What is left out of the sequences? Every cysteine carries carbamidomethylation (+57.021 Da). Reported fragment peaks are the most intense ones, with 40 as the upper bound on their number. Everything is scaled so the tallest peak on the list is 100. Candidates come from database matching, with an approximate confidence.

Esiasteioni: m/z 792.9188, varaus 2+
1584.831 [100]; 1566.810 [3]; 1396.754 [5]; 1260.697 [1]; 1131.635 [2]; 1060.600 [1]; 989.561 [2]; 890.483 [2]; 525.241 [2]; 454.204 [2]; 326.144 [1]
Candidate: STHQAAVVSK(hib)IDSR
Confidence: long shot
Alternative assignments: none
Precursor neutral mass: 1583.823 Da
Marked peaks:
1584.831 [100] = precursor; 1566.810 [3] = n/a; 1396.754 [5] = y12; 1260.697 [1] = n/a; 1131.635 [2] = y10; 1060.600 [1] = y9; 989.561 [2] = y8; 890.483 [2] = n/a; 525.241 [2] = b5; 454.204 [2] = b4; 326.144 [1] = b3

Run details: Taxon: Mus musculus. Conditions of this sample: material: kidney. Protein cleavage by trypsin. Tandem mass spectra were obtained on timsTOF Pro. Peaks come from MaxQuant's processed lists, in which most multiply charged fragments are given as 1+.